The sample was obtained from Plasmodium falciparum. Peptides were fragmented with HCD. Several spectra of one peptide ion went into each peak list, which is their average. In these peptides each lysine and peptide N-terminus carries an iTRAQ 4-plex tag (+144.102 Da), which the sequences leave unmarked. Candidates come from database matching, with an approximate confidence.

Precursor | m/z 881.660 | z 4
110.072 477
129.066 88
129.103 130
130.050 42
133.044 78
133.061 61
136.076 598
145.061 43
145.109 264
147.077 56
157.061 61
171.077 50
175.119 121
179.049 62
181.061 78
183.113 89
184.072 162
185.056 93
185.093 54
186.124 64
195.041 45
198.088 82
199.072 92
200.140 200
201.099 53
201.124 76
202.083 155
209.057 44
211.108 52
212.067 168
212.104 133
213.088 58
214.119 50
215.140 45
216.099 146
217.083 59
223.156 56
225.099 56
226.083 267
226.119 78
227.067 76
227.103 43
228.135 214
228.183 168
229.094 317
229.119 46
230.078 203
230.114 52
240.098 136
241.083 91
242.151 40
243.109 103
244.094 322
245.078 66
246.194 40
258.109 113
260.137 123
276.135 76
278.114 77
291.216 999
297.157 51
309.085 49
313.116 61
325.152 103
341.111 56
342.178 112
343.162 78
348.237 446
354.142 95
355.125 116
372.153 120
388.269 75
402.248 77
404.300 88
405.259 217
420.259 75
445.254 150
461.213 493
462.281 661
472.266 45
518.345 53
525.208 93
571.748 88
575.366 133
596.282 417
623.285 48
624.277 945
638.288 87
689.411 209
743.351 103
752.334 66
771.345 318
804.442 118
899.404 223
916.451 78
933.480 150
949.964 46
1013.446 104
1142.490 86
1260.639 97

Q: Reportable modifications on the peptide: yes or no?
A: Negative.

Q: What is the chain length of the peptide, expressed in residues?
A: 28 residues.

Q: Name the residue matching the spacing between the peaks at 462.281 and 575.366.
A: With a residue mass of 113.084, leucine or isoleucine (L/I) matches the gap of 113.085.

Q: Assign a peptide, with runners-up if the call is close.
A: DSNYFQNEQENINESGHINNVEDNINGK, probability 0.99

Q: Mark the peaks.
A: y1 (291.22), y2 (348.24), y3 (462.28), y4 (575.37), y5 (689.41), y6 (804.44), y7 (933.48), y10 (1260.64), b1 (260.14), b3 (461.21), b4 (624.28), b5 (771.35), b6 (899.40), b7 (1013.45), b8 (1142.49), y3-NH3 (445.25), y7-NH3 (916.45), a4 (596.28), a5 (743.35), internal SG (145.06), internal SN-H2O (184.07), internal NV-CO (186.12), internal ES-H2O (199.07), internal NI-CO (200.14), internal NN-CO (201.10), internal VE-CO (201.12), internal SN (202.08), internal VE-H2O (211.11), internal NV (214.12), internal NE-CO (216.10), internal ES (217.08), internal NE-H2O (226.08), internal ED-H2O (227.07), internal NI (228.14), internal NN (229.09), internal VE (229.12), internal DN (230.08), internal EQ-CO (230.11), internal EQ-H2O (240.10), internal QN (243.11), internal NE (244.09), internal ED (245.08), internal EQ (258.11), internal FQ (276.14), internal NY (278.11), internal NVE-H2O (325.15), internal NIN (342.18), internal NVE (343.16), internal QNE-H2O (354.14), internal QNE (372.15), imm(H) (110.07), imm(Y) (136.08), intact tag (145.11)

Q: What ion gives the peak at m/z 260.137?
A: m/z 260.137 corresponds to b1, i.e. the first residue (D), charge 1+.

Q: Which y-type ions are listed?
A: y1, y2, y3, y4, y5, y6, y7 and y10.